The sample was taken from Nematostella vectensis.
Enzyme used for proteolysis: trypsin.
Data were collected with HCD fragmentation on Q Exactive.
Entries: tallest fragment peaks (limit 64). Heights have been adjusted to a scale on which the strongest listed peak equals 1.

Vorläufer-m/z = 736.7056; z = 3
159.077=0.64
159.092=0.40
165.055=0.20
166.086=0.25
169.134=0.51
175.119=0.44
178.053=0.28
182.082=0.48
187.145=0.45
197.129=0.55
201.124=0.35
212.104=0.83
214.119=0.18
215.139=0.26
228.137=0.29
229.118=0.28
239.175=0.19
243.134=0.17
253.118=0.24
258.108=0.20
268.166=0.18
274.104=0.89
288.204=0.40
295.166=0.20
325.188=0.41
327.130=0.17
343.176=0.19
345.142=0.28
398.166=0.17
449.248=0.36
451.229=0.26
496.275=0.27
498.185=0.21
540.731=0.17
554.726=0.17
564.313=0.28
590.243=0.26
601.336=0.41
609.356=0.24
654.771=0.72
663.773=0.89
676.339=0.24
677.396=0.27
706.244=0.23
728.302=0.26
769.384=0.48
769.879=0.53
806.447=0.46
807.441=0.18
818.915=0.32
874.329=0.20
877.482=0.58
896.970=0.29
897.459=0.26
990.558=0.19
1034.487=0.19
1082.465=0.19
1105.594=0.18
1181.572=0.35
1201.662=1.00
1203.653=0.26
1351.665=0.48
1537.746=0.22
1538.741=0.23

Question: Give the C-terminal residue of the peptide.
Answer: Arginine (R)

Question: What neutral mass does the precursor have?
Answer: It comes to 2207.095 Da, via (m/z − 1.00728) × 3.

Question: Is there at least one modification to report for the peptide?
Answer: No, there is none to report.

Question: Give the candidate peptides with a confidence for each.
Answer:
* SADAAGVVWGLFNDMKEELR: near certain, 99%

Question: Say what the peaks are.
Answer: 159.077 = b2 | 159.092 = W immonium | 175.119 = y1 | 258.108 = internal-ADA | 274.104 = b3 | 288.204 = y2 | 327.130 = b4-H2O | 343.176 = internal-VWG | 345.142 = b4 | 398.166 = b5-H2O | 676.339 = y11²⁺ | 769.384 = y12²⁺ | 769.879 = y12²⁺ iso1 | 818.915 = y13²⁺ | 896.970 = y15²⁺ | 1034.487 = y8 | 1181.572 = y9 | 1351.665 = y11 | 1537.746 = y12 | 1538.741 = y12 iso1

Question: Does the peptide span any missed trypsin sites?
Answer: 1 missed, following K16.

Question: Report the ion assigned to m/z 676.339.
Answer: Ion: y11²⁺. m/z: 676.339. Corresponds to the last 11 residues (GLFNDMKEELR), charge 2+.